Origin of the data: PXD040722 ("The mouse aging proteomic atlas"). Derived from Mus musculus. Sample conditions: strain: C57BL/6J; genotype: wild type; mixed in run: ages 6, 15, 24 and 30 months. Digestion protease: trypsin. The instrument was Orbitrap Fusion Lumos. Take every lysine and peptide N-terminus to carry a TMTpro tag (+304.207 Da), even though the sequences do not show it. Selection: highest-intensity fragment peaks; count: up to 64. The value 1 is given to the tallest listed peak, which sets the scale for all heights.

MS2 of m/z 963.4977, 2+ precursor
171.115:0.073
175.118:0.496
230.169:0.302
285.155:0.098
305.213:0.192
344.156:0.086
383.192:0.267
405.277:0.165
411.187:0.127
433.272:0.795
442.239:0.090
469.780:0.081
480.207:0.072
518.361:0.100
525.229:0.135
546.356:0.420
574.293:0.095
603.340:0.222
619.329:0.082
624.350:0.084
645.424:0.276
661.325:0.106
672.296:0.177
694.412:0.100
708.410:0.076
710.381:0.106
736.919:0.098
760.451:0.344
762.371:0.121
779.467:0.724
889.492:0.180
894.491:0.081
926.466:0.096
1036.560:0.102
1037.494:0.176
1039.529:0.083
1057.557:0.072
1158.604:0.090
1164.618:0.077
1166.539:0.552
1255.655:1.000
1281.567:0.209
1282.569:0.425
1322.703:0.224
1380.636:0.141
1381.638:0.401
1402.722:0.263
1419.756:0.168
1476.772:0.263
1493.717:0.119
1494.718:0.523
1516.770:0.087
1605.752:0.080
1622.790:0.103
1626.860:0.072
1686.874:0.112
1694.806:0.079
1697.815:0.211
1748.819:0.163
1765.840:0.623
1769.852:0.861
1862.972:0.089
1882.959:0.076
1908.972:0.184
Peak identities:
175.12  y1 +R
574.29  y6
661.33  y7 +S
762.37  y8 +T
1037.49  y10 +FQ
1166.54  y11 +E
1281.57  y12 +D
1380.64  y13 +V
1493.72  y14 +L
433.27  b1 +Q
546.36  b2 +L
645.42  b3 +V
760.45  b4 +D
889.49  b5 +E
1036.56  b6 +F
1164.62  b7 +Q
344.16  y3-NH3
442.24  y4-H2O
405.28  a1
518.36  a2
305.21  intact tag
Best match: QLVDEFQTSGGVGER
Match confidence: very high
Also possible: none
Calculated monoisotopic mass: 1924.9815 Da
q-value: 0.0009
Species: Mus musculus